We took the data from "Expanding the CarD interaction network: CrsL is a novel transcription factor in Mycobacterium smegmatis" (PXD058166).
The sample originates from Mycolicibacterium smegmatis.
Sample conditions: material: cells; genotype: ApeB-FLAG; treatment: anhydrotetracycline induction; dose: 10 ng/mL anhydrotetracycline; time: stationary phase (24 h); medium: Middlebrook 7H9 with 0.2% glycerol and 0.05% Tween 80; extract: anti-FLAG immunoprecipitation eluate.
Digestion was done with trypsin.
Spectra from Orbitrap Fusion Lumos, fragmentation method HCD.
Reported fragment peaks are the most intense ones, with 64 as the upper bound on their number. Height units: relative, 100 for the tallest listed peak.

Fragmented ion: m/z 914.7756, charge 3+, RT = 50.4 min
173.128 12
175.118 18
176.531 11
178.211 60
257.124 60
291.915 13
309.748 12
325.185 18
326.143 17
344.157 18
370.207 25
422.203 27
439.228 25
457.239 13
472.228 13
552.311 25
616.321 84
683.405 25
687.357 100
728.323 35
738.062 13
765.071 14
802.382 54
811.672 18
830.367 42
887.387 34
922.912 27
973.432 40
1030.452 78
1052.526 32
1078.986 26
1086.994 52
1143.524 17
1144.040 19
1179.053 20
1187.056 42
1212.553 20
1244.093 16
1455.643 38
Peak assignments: 175.118 y_1, 616.321 y_5, 687.357 y_6, 802.382 y_7, 1052.526 y_9, 1212.553 y_10, 1455.643 y_13, 728.323 y_13(2+), 830.367 y_15(2+), 887.387 y_16(2+), 922.912 y_17(2+), 973.432 y_18(2+), 1030.452 y_19(2+), 1086.994 y_20(2+), 1187.056 y_22(2+), 257.124 b_3, 370.207 b_4, 457.239 b_5, 683.405 b_7, 439.228 b_5-H2O, 552.311 b_6-H2O, 344.157 internal-TANG
Proposed peptide: GAQISLLNTANGFGGEC(+57.02)HLDAPMVNR, confident, 99%
Modifications: carbamidomethylation on C17; Precursor error: +1.3 ppm; Share of listed intensity explained: 73%; Cleavages seen: 16 of 25; Protein: Hydrogenase accessory protein HypB (MSMEI_2214, I7G7P8); Residues: 117-142; Measured neutral mass: 2741.305 Da